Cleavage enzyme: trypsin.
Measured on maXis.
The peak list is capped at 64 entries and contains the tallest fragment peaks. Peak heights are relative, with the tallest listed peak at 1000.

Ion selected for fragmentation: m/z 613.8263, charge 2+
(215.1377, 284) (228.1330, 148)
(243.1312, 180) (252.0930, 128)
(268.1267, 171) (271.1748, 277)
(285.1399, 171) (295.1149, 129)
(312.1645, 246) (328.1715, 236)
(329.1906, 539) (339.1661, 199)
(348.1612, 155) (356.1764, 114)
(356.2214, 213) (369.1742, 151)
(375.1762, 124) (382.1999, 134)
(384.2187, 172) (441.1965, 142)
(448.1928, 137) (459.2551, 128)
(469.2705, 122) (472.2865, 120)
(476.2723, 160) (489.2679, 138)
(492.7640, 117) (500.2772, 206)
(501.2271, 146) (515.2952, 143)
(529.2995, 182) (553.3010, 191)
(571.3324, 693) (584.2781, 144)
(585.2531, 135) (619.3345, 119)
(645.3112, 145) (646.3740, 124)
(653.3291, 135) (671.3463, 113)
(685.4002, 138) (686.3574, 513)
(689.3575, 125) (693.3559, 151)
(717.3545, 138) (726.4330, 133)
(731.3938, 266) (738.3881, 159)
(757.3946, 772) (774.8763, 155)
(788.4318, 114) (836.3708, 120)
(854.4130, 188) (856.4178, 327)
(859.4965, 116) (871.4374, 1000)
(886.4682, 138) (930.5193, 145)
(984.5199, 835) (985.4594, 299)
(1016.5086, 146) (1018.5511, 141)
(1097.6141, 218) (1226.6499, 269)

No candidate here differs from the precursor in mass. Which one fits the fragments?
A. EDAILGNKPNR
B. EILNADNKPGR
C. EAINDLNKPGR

B, which is EILNADNKPGR. Matched b and y ion counts: 1 for A, 10 for B and 3 for C.

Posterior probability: 0.99
Assignments:
| m/z | ion |
|---|---|
| 329.1906 | y3 +PGR |
| 571.3324 | y5 +NK |
| 686.3574 | y6 +D |
| 757.3946 | y7 +A |
| 871.4374 | y8 +N |
| 984.5199 | y9 +L |
| 492.7640 | y9^2+ |
| 1097.6141 | y10 +I |
| 243.1312 | b2 +EI |
| 356.2214 | b3 +L |
| 312.1645 | y3-NH3 |
| 854.4130 | y8-NH3 |
| 215.1377 | a2 |
| 1226.6499 | precursor |
| 228.1330 | int. LN |